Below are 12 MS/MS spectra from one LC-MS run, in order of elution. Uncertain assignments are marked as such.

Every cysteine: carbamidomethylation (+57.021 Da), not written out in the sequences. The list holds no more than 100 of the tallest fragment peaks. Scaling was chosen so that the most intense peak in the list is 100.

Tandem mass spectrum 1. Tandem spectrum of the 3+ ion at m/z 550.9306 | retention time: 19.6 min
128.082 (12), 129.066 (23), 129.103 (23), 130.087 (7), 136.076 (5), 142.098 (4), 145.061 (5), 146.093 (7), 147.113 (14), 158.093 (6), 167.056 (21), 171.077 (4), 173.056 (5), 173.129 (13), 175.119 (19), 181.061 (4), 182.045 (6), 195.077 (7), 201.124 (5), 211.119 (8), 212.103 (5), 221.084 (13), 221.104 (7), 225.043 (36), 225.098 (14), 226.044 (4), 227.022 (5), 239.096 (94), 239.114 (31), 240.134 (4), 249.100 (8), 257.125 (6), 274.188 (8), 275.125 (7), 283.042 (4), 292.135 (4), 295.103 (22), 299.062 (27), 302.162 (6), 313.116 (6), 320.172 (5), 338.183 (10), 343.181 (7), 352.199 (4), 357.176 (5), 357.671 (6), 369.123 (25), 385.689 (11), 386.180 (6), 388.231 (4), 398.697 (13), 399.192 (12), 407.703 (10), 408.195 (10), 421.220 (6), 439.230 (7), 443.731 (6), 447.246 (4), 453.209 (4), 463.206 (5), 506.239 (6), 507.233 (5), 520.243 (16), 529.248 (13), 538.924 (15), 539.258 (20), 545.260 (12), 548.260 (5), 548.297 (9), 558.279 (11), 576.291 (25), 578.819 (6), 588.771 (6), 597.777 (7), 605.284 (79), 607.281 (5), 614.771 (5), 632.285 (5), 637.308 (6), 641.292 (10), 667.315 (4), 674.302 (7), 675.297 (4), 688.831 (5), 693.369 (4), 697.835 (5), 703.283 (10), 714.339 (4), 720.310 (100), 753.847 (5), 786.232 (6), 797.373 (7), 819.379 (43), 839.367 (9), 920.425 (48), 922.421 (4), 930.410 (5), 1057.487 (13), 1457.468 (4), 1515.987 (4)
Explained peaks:
| m/z | ion |
|---|---|
| 720.310 | y6 |
| 605.284 | y5 |
| 920.425 | y8 |
| 819.379 | y7 |
| 239.114 | b2-18 |
| 576.291 | b5-18 |
| 175.119 | y1 |
| 520.243 | y9-18^2 |
| 225.098 | SH internal |
| 529.248 | y9^2 |
| 173.129 | LS-28 internal |
| 1057.487 | y9 |
| 545.260 | p-17^3 |
| 408.195 | b7-17^2 |
| 703.283 | y6-17 |
| 641.292 | y11^2 |
| 407.703 | b7-18^2 |
| 338.183 | LSH internal |
| 274.188 | y2 |
| 439.230 | b4-18 |
| 597.777 | y10^2 |
| 275.125 | HH internal |
| 357.671 | b6-17^2 |
| 158.093 | y1-17 |
| 257.125 | b2 |
| 588.771 | y10-18^2 |
| 173.056 | N[Deamidated]G internal |
| 697.835 | y12^2 |
| 548.260 | y4 |
| 201.124 | LS internal |
| 357.176 | b6-18^2 |
| 320.172 | LSH-18 internal |
| 632.285 | b11^2 |
| 688.831 | y12-18^2 |
| 145.061 | N[Deamidated]G-28 internal |
| 463.206 | SHHT internal |
| 352.199 | b3-18 |
| 453.209 | HTVN[Deamidated] internal |
| 714.339 | b6-17 |
| 388.231 | y3 |
Match: QQLSHHTVN[Deamidated]GCNVR - 99%
Bond coverage: 12 of 13
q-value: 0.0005
From protein: Fumarylacetoacetase (FAH, A0A671THW5)
Precursor neutral mass: 1649.770 Da

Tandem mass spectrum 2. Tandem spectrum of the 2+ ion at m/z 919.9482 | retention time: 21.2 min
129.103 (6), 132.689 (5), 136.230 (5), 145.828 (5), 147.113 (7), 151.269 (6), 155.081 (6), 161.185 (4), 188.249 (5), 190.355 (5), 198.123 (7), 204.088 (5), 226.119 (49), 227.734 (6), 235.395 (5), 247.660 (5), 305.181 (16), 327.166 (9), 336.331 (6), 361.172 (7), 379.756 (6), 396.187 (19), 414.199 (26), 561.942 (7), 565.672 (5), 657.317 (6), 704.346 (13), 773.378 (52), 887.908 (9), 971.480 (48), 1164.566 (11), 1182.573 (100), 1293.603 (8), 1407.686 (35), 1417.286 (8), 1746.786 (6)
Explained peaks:
| m/z | ion |
|---|---|
| 1182.573 | y11 |
| 773.378 | y7 |
| 226.119 | b3-18 |
| 971.480 | y9 |
| 1407.686 | y13 |
| 414.199 | b5-18 |
| 305.181 | y3 |
| 704.346 | y13^2 |
| 1164.566 | y11-18 |
| 327.166 | b4-18 |
| 1293.603 | y12-17 |
| 147.113 | y1 |
| 361.172 | TATS internal |
| 155.081 | b2-18 |
| 657.317 | b7 |
| 129.103 | y1-18 |
Match: ATATSPQPNPTPQQN[Deamidated]GTK - 85%; or none of these - 15%
Bond coverage: 6 of 17
Precursor neutral mass: 1837.882 Da

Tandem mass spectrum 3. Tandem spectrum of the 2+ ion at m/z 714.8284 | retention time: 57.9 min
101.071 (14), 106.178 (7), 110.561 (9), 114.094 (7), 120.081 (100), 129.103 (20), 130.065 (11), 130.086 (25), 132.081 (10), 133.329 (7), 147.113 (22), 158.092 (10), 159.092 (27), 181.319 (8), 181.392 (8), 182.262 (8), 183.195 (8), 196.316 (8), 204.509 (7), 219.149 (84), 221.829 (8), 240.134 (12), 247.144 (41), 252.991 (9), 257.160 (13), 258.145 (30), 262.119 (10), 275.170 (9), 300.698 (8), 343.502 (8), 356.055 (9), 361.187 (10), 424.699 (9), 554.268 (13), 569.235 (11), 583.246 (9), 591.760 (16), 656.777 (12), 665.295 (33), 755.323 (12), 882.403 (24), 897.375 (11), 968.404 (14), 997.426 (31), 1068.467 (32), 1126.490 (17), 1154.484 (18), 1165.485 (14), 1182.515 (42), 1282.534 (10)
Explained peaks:
| m/z | ion |
|---|---|
| 120.081 | immonium F |
| 219.149 | a2 |
| 1182.515 | y10 |
| 247.144 | b2 |
| 665.295 | y11^2 |
| 1068.467 | y9 |
| 997.426 | y8 |
| 258.145 | y2-17 |
| 159.092 | immonium W |
| 130.086 | y1-17 |
| 147.113 | y1 |
| 129.103 | y1-18 |
| 1154.484 | b10 |
| 1126.490 | a10 |
| 591.760 | y10^2 |
| 968.404 | b9 |
| 101.071 | immonium Q |
| 1165.485 | y10-17 |
| 257.160 | y2-18 |
| 656.777 | y11-17^2 |
| 569.235 | b5 |
| 897.375 | b8 |
| 262.119 | FN internal |
| 1282.534 | b11 |
| 361.187 | b3 |
| 275.170 | y2 |
| 583.246 | y10-17^2 |
Match: VFNADAQEAWQK plus a sodium ion in place of a proton (+21.982 Da), site not determined - 90%
From protein: Ba1 globin, like (HBE1, A0A671UR14)
Precursor neutral mass: 1427.642 Da

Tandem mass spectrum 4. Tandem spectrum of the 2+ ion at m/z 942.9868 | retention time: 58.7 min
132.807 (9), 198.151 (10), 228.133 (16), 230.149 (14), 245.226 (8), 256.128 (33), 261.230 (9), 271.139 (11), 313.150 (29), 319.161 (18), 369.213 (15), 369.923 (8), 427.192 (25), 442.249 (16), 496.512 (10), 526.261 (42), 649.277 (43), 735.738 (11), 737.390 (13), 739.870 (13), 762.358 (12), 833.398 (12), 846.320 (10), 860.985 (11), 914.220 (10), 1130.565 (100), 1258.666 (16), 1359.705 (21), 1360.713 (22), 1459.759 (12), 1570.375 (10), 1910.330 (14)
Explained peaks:
| m/z | ion |
|---|---|
| 1130.565 | y11 |
| 649.277 | y6 |
| 526.261 | b5 |
| 256.128 | b2 |
| 313.150 | b3 |
| 427.192 | b4 |
| 1360.713 | y13 isotope |
| 1359.705 | y13 |
| 319.161 | y3 |
| 1258.666 | y12 |
| 228.133 | a2 |
| 369.213 | PTVA internal |
| 230.149 | TK internal |
| 737.390 | b7-18 |
| 833.398 | y8 |
| 762.358 | y7 |
| 271.139 | VGN internal |
Match: [Formyl]-QVGNVTKPTVAISQDGDK - 90%
Bond coverage: 10 of 17
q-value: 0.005
Precursor neutral mass: 1883.959 Da

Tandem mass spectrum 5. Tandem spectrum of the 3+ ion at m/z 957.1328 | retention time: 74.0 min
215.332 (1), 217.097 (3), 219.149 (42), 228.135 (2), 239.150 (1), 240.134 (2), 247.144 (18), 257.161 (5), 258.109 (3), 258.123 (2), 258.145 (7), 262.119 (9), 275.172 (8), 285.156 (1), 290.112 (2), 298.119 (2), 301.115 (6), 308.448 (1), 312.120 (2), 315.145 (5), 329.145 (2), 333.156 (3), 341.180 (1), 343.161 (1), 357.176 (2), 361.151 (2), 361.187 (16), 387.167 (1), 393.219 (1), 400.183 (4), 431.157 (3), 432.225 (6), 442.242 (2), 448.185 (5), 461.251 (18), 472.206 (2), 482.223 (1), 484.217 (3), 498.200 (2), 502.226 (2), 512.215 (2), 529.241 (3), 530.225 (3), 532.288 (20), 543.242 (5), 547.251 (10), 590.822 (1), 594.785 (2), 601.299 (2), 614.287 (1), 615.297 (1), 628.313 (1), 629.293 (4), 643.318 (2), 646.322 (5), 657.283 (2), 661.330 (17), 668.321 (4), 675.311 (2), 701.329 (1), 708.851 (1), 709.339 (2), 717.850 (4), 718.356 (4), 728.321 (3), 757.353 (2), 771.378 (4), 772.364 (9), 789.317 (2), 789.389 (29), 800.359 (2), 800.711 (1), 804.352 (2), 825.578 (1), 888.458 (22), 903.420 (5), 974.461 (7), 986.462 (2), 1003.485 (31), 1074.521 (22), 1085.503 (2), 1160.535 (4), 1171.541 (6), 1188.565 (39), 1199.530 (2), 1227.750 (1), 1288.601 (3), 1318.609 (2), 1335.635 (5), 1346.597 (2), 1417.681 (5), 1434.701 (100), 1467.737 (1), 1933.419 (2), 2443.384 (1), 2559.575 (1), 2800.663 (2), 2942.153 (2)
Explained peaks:
| m/z | ion |
|---|---|
| 661.330 | y11^2 |
| 771.378 | y13^2 |
Match: VALLMAYCGKGYYGMQRNPSASQFR as its M+1 isotope - 30%; or AVFMGQLTEGSDVVDYLMEQANVVPR as its M+1 isotope - 10%; or none of these - 60%
Another sequence also explains some of the peaks.
Precursor neutral mass: 2868.377 Da (M+1 peak)

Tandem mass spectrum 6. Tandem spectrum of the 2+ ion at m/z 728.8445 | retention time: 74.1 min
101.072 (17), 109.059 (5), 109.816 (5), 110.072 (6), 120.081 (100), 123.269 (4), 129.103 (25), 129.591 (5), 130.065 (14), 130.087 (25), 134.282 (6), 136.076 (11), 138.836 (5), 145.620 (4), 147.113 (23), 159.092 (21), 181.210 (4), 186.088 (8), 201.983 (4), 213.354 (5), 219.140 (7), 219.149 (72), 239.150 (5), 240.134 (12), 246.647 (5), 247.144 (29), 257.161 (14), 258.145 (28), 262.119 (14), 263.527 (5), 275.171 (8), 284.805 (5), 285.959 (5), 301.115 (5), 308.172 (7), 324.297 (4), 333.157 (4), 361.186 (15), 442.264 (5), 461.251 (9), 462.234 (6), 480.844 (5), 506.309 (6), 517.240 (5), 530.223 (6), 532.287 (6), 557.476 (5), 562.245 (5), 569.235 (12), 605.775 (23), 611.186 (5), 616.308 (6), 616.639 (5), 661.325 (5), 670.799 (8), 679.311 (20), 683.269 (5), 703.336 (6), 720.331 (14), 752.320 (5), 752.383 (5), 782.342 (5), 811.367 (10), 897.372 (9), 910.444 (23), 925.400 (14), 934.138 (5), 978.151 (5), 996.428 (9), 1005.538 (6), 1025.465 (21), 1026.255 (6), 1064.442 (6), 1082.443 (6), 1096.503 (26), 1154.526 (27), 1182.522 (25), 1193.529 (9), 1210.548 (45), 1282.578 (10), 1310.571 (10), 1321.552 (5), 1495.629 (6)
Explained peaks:
| m/z | ion |
|---|---|
| 120.081 | immonium F |
| 219.149 | a2 |
| 1210.548 | y10 |
| 247.144 | b2 |
| 258.145 | y2-17 |
| 1154.526 | a10 |
| 1096.503 | y9 |
| 1182.522 | b10 |
| 129.103 | y1-18 |
| 130.087 | y1-17 |
| 147.113 | y1 |
| 910.444 | y7 |
| 605.775 | y10^2 |
| 159.092 | immonium W |
| 1025.465 | y8 |
| 679.311 | y11^2 |
| 101.072 | immonium Q |
| 361.186 | b3 |
| 720.331 | p-17^2 |
| 262.119 | FN internal |
| 257.161 | y2-18 |
| 925.400 | b8 |
| 1310.571 | b11 |
| 811.367 | y6 |
| 1282.578 | a11 |
| 1193.529 | y10-17 |
| 996.428 | b9 |
| 461.251 | y3 |
| 275.171 | y2 |
| 670.799 | y11-17^2 |
| 186.088 | NA internal |
| 532.287 | y4 |
| 530.223 | b5-17 |
| 301.115 | NAD internal |
| 333.157 | FNA internal |
Match: VFNADVQEAWQK and a sodium ion in place of a proton (+21.982 Da), position not fixed by the fragments - 90%
From protein: Ba1 globin, like (HBE1, A0A671UM87)
Precursor neutral mass: 1455.674 Da

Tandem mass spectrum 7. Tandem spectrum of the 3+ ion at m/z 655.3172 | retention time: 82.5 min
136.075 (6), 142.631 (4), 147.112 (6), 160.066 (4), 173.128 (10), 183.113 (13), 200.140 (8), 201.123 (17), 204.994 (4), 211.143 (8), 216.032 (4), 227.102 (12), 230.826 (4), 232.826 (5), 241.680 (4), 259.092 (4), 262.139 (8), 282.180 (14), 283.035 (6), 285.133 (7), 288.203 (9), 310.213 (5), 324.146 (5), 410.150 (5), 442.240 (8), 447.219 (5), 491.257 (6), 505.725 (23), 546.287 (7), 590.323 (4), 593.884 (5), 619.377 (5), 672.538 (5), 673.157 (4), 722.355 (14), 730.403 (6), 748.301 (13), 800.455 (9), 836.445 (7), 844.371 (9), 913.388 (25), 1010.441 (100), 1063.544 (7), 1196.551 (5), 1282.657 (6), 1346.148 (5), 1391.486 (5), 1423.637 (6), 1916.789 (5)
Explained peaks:
| m/z | ion |
|---|---|
| 748.301 | b7 |
| 262.139 | y2 |
| 285.133 | b2 |
| 546.287 | y5 |
| 147.112 | y1 |
| 730.403 | y7 |
| 447.219 | y4 |
Match: HFSGFGDISTNAAIVANDK - 85%; or none of these - 15%
Bond coverage: 7 of 18
Precursor neutral mass: 1962.930 Da

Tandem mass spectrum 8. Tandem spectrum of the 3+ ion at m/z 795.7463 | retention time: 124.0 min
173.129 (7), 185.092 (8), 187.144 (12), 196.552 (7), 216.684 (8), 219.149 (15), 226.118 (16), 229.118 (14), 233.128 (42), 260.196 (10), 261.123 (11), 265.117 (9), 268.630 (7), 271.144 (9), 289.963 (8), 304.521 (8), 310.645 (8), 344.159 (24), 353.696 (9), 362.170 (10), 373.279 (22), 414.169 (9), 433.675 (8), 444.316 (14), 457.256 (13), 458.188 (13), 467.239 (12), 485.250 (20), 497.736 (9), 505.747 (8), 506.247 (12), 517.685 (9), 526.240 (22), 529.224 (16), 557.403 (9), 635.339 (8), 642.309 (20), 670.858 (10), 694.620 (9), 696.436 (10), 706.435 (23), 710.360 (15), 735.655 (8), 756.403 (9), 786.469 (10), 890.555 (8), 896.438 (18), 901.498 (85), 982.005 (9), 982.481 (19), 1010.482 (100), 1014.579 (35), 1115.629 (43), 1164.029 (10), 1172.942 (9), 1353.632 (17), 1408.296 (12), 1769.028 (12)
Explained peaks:
| m/z | ion |
|---|---|
| 1010.482 | b8 |
| 901.498 | y8 |
| 1115.629 | y10 |
| 233.128 | PY-28 internal |
| 1014.579 | y9 |
| 344.159 | PYT-18 internal |
| 526.240 | PQWN internal |
| 373.279 | y3 |
| 485.250 | b4 |
| 982.481 | a8 |
| 896.438 | b7 |
| 1353.632 | b11-18 |
| 226.118 | PQ internal |
| 710.360 | b6 |
| 219.149 | a2 |
| 229.118 | IN[Deamidated] internal |
| 444.316 | y4 |
| 457.256 | a4 |
| 458.188 | IN[Deamidated]ND internal |
| 187.144 | y3^2 |
| 467.239 | b4-18 |
| 261.123 | PY internal |
| 260.196 | y2 |
| 362.170 | PYT internal |
| 786.469 | y7 |
| 265.117 | YT internal |
| 557.403 | y5 |
| 505.747 | b8^2 |
Match: VFTHPQWNPYTIN[Deamidated]NDIALIK - 95%
Bond coverage: 12 of 19
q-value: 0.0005
Precursor neutral mass: 2384.217 Da

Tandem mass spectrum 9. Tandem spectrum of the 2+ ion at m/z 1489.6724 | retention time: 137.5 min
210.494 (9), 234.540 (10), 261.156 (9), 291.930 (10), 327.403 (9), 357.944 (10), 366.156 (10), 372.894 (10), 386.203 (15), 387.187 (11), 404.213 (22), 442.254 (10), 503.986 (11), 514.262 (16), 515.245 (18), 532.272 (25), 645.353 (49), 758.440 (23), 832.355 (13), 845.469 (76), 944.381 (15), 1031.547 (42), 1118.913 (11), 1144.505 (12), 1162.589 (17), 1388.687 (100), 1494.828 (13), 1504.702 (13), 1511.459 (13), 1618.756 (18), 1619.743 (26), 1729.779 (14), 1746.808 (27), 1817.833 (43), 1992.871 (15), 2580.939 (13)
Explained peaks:
| m/z | ion |
|---|---|
| 1388.687 | y11 |
| 845.469 | y7 |
| 645.353 | y5 |
| 1817.833 | y15 |
| 1031.547 | y8 |
| 1746.808 | y14 |
| 532.272 | y4 |
| 758.440 | y6 |
| 404.213 | y3 |
| 1618.756 | y13 |
| 515.245 | y4-17 |
| 1162.589 | y9 |
| 514.262 | y4-18 |
| 386.203 | y3-18 |
| 944.381 | b10-17 |
| 1729.779 | y14-17 |
| 832.355 | b9 |
| 387.187 | y3-17 |
Match: SSAGGWTGQESLAQDDPEMWSLLQQEK - 90%
Bond coverage: 12 of 26
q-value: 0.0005
From protein: Serine hydroxymethyltransferase (SHMT2, A0A671VP96)
Precursor neutral mass: 2977.330 Da

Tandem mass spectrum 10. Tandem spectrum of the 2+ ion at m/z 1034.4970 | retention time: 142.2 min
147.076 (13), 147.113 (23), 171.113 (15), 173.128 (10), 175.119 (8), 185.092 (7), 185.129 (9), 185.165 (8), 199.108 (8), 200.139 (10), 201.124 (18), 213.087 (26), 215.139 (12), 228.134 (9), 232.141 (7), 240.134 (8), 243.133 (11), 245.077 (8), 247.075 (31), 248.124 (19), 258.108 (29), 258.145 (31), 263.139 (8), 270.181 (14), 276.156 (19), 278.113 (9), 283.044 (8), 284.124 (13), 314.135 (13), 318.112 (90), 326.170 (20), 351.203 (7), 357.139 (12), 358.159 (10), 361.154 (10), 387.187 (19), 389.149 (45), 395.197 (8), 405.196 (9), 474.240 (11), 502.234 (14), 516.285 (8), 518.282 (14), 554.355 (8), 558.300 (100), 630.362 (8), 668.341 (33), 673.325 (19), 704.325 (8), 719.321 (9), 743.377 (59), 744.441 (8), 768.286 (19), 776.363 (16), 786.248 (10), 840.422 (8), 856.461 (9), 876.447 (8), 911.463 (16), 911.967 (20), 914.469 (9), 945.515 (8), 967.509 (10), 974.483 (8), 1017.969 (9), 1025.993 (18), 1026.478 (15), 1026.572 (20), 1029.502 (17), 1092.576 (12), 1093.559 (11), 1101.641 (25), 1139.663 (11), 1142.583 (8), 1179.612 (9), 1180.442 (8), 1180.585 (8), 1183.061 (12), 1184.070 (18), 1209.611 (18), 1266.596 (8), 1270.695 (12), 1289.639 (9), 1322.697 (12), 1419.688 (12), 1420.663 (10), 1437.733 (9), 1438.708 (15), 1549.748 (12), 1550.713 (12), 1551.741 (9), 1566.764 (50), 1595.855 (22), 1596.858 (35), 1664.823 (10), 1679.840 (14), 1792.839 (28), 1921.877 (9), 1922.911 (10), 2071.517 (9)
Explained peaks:
| m/z | ion |
|---|---|
| 318.112 | b3 |
| 1566.764 | y13 |
| 389.149 | b4 |
| 247.075 | b2 |
| 258.145 | y2-18 |
| 258.108 | DAA internal |
| 1792.839 | b16 |
| 147.113 | y1 |
| 911.967 | y16^2 isotope |
| 387.187 | y3-18 |
| 276.156 | y2 |
| 768.286 | b7 |
| 1025.993 | p-17^2 |
| 911.463 | y16^2 |
| 502.234 | b5 |
| 1679.840 | y14 |
| 518.282 | y4 |
| 1549.748 | y13-17 |
| 1550.713 | b14 |
| 474.240 | a5 |
| 361.154 | a4 |
| 1921.877 | b17 |
| 405.196 | y3 |
| 1437.733 | y12 |
| 840.422 | y14^2 |
| 945.515 | y8 |
Match: MDAAIEDLNQSLNLLEEK, carrying a sodium ion in place of a proton (+21.982 Da) at an undetermined site - 90%
From protein: glutathione transferase (gstt1a, A0A671X715)
Precursor neutral mass: 2066.979 Da

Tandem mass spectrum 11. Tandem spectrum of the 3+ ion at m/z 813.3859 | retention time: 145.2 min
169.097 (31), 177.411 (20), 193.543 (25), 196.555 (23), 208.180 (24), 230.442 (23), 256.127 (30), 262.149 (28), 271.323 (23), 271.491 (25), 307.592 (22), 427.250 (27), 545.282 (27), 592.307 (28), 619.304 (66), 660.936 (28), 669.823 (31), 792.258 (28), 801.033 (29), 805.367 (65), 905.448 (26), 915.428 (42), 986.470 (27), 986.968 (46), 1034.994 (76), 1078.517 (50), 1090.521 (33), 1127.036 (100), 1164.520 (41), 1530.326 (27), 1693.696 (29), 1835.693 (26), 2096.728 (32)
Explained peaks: -
Match: unidentified
Precursor neutral mass: 2437.136 Da

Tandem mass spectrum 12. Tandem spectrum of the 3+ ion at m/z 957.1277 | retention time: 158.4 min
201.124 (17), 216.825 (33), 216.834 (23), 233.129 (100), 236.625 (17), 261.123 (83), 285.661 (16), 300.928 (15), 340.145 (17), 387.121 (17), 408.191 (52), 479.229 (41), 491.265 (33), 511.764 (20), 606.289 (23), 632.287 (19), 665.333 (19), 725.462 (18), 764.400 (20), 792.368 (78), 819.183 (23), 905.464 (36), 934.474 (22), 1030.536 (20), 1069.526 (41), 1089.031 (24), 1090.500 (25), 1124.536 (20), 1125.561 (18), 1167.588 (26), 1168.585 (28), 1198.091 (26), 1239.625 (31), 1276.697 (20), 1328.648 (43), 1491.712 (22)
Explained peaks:
| m/z | ion |
|---|---|
| 792.368 | y6 |
| 408.191 | PYF internal |
| 479.229 | PYFA internal |
| 905.464 | y7 |
| 491.265 | y4 |
| 1168.585 | y9 isotope |
| 1167.588 | y9 |
| 1198.091 | y21^2 |
| 1089.031 | y19^2 |
| 606.289 | y5 |
| 1124.536 | y20^2 |
| 665.333 | PYFASV internal |
Match: DVPYFASVVSTTENVAVYIWDNMVK with a sodium ion in place of a proton (+21.982 Da); the site is not settled - 40%; or none of these - 60%
Precursor neutral mass: 2868.361 Da

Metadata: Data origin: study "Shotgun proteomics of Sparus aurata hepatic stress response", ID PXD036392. The sample was sourced from Sparus aurata. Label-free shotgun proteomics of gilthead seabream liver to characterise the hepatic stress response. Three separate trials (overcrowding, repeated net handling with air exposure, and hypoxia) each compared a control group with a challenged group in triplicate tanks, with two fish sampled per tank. Experimental condition: material: liver; trial: overcrowding; time: 54 days. The protease used was trypsin. Note that the instrument was Q Exactive.